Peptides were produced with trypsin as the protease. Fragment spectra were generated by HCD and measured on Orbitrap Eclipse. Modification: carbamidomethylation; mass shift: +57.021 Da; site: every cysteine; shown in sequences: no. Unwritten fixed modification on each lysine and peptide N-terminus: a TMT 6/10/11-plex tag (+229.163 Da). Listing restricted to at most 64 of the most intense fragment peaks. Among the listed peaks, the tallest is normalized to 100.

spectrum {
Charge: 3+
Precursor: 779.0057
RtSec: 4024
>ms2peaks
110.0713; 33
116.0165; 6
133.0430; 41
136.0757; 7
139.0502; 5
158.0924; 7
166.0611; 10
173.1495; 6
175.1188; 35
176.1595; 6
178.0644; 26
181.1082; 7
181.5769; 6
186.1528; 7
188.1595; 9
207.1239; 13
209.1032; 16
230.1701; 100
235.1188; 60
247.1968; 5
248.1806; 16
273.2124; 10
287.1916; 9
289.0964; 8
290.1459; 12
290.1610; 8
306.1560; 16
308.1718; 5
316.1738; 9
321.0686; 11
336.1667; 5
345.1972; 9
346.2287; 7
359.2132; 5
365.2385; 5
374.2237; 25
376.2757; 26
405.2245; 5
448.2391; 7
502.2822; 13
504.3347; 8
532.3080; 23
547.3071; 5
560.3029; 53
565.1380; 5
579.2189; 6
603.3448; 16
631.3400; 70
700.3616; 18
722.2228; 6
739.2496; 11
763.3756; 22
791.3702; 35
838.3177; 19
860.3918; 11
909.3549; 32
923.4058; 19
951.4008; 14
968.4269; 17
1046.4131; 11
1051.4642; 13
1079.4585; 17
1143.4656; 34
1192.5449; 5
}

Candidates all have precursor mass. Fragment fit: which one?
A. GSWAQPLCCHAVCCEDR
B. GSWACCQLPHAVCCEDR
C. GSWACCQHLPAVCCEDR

Pick B, GSWACCQLPHAVCCEDR.

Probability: 99%
Annotated peaks: 110.0713 = immonium H, 133.0430 = immonium C(cam), 158.0924 = y1-NH3, 175.1188 = y1, 181.1082 = HA-CO internal, 207.1239 = PH-CO internal, 209.1032 = HA internal, 230.1701 = cleaved tag, 235.1188 = PH internal, 287.1916 = b1, 289.0964 = CQ internal, 290.1459 = y2, 306.1560 = PHA internal, 308.1718 = HAV internal, 321.0686 = CC internal, 346.2287 = a2, 374.2237 = b2, 405.2245 = PHAV internal, 532.3080 = a3, 560.3029 = b3, 565.1380 = CCED internal, 579.2189 = y4, 603.3448 = a4, 631.3400 = b4, 722.2228 = y5-NH3, 739.2496 = y5, 763.3756 = a5, 791.3702 = b5, 838.3177 = y6, 909.3549 = y7, 923.4058 = a6, 951.4008 = b6, 1046.4131 = y8, 1051.4642 = a7, 1079.4585 = b7, 1143.4656 = y9, 1192.5449 = b8